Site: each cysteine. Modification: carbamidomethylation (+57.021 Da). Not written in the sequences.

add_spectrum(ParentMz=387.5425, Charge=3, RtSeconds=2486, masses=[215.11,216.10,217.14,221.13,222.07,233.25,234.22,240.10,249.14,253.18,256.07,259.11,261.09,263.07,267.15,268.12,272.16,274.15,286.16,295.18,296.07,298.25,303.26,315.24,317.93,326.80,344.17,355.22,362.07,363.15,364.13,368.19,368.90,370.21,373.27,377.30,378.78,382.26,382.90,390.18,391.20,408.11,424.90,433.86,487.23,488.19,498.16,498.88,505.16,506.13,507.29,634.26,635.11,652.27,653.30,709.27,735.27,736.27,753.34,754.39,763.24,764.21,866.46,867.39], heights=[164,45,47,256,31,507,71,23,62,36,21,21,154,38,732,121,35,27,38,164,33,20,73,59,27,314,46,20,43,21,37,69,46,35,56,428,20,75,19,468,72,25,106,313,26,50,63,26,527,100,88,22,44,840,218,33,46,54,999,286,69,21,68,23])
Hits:
1. FFLTFDSKR (0.99)
Modifications: none
Mass error: +2.6 ppm
Share of listed intensity explained: 68%
Cleavages seen: 6 of 8
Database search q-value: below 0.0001
Source protein: Cytochrome c oxidase subunit 2 (ctaC, P24011)
Location: 197-205
Residues whose order the peaks leave open: K8-R9
Assignments: y4++ (253.18) | a2+ (267.15) | y2-NH3+ (286.16) | b2+ (295.18) | y2+ (303.26) | y5++ (326.80) | y6++ (377.30) | y3+ (390.18) | y3+ isotope (391.20) | b3+ (408.11) | y7-H2O++ (424.90) | y7++ (433.86) | y4+ (505.16) | y4+ isotope (506.13) | y5+ (652.27) | y5+ isotope (653.30) | y6+ (753.34) | y6+ isotope (754.39) | y7+ (866.46) | y7+ isotope (867.39)

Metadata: The sample analysed here came from Bacillus subtilis subsp. subtilis NCIB 3610 = ATCC 6051 = DSM 10. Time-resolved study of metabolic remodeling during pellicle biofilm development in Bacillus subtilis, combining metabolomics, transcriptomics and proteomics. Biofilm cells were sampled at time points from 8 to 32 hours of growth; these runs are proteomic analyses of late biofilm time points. Sample conditions: strain: NCIB 3610; material: pellicle biofilm cells; time: 28 h. Enzyme used for proteolysis: trypsin. These are HCD spectra. Low-resolution MS/MS; allow 0.5 m/z on fragment masses.